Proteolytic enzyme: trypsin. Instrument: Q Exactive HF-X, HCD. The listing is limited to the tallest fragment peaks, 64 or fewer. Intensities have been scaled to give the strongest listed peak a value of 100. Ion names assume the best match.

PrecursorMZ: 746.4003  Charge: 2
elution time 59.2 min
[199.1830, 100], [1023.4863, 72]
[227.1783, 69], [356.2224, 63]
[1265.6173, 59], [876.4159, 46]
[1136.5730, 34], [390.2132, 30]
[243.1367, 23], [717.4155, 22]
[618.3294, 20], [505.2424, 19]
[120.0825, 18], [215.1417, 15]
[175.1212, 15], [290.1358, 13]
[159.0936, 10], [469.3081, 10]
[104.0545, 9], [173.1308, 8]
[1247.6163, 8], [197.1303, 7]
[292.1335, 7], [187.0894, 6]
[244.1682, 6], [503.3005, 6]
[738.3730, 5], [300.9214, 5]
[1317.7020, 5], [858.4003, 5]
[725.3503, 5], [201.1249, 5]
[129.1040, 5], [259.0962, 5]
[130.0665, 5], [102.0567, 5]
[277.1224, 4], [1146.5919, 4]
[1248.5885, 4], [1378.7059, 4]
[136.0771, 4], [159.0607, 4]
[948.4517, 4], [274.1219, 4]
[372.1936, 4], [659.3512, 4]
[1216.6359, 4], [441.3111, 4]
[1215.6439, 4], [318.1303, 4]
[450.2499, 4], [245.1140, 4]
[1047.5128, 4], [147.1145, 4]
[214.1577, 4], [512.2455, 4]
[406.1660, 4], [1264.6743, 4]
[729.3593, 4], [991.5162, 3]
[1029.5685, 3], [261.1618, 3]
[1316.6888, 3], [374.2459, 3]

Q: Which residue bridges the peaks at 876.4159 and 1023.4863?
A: They sit 147.0704 apart, and that matches phenylalanine (F) (residue mass 147.0684).

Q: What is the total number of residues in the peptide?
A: Length: 12 residues.

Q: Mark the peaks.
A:
  102.0567 Imm-E
  120.0825 Imm-F
  175.1212 y(1)+
  199.1830 a(2)+
  215.1417 internal IE-CO
  227.1783 b(2)+
  243.1367 internal IE
  259.0962 internal EE
  261.1618 internal LF
  277.1224 internal FE
  356.2224 b(3)+
  390.2132 y(3)+
  406.1660 internal FEE
  441.3111 a(4)+
  469.3081 b(4)+
  505.2424 y(4)+
  512.2455 y(8)++
  618.3294 y(5)+
  729.3593 y(6)-H2O+
  858.4003 y(7)-H2O+
  876.4159 y(7)+
  1023.4863 y(8)+
  1136.5730 y(9)+
  1247.6163 y(10)-H2O+
  1248.5885 y(10)-NH3+
  1265.6173 y(10)+
  1378.7059 y(11)+

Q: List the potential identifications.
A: IIELFEELDSQR
How sure: high
Alternatives: n/a
Probable co-eluting peptide: QLAEDGMTMLVVTHEMGFAR [z=3] - y(4)+ 450.2499, y(8)+ 948.4517, y(9)+ 1047.5128, y(10)+ 1146.5919